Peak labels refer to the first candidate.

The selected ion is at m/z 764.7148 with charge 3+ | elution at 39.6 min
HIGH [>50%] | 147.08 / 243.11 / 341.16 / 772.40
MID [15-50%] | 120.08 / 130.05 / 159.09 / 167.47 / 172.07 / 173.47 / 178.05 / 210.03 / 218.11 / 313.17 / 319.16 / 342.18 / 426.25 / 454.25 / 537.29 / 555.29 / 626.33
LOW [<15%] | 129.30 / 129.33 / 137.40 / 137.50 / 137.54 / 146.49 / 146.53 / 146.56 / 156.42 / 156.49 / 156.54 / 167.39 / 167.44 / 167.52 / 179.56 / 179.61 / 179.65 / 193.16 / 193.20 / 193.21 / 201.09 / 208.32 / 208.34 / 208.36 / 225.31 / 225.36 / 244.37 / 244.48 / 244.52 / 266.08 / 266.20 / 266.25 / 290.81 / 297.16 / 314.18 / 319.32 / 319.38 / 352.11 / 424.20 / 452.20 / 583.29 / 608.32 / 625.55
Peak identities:
- 147.08: y1 +Q
- 218.11: y2 +A
- 319.16: y3 +T
- 772.40: y7
- 172.07: b2 +GN
- 243.11: b3 +A
- 342.18: b4 +V
- 130.05: y1-NH3
- 201.09: y2-NH3
- 314.18: a4
- 341.16: internal PGW
- 454.25: internal PGWI
- 555.29: internal PGWIT
- 626.33: internal PGWITA
- 120.08: imm. F
- 159.09: imm. W
Hits:
#1 GNAVSFGEFGLQALEPGWITAQ | strong
Mass error: +0.1 ppm
Bond coverage: 7 of 21
Source protein: Large ribosomal subunit protein uL16 (rplP, A0A2C9CHS5)
Location: 25-46
Taxon: Kuenenia stuttgartiensis
Precursor neutral mass: 2291.123 Da
Cleavage: one end was not made by the enzyme
Stretches of unproven order: G1-N2, S5-E15, P16-I19

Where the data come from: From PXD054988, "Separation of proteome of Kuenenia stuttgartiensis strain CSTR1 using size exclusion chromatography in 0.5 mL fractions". Organism: Candidatus Kuenenia stuttgartensis. Experimental condition: run type: fraction series; strain: CSTR1; material: cell extract; extract: size exclusion fraction F3 (0.5 mL); fraction: F3. The digestion used trypsin. For these measurements the instrument was Orbitrap Fusion and fragmentation was done by HCD.